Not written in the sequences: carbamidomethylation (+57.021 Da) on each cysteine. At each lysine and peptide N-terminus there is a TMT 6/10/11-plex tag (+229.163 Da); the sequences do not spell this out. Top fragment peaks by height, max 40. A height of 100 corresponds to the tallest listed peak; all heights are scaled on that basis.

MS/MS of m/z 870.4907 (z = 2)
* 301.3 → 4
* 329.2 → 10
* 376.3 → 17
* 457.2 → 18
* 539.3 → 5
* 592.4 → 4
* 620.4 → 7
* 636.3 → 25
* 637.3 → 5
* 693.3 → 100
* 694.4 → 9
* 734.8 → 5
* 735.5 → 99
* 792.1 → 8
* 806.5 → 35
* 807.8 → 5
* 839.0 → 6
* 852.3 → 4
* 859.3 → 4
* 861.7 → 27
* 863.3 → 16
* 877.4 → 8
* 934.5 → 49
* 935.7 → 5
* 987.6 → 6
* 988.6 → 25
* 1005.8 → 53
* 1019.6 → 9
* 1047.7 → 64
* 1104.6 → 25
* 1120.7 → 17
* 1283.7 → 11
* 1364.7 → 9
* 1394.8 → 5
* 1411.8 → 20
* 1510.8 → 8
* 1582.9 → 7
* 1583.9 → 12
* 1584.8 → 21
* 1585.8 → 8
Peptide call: VQYN(deam)QAIGPYK [near certain, 99%]
Chemical formula: C75[13C]8H128N16[15N]2O22
Mass error: +0.5 ppm
Order not shown by the fragments: none
Fragment assignments: 376.3 y1; 539.3 y2; 636.3 y3; 693.3 y4; 806.5 y5; 877.4 y6; 1005.8 y7; 1120.7 y8; 1283.7 y9; 1411.8 y10; 329.2 b1; 457.2 b2; 620.4 b3; 735.5 b4; 934.5 b6; 1047.7 b7; 1104.6 b8; 1364.7 b10; 987.6 y7-H2O; 988.6 y7-NH3; 1394.8 y10-NH3; 301.3 a1; 592.4 a3; 1019.6 a7; 861.7 precursor-H2O++; 637.3 y3 isotope; 694.4 y4 isotope; 935.7 b6 isotope

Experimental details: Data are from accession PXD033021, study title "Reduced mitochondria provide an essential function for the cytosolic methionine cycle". Material from Paratrimastix pyriformis was analysed. Conditions of this sample: material: cells; tmt channels: differential centrifugation subcellular fractions (LOPIT). The protease here was trypsin. Measured on Orbitrap Fusion (CID). Expect fragment mass errors of up to 0.5 m/z.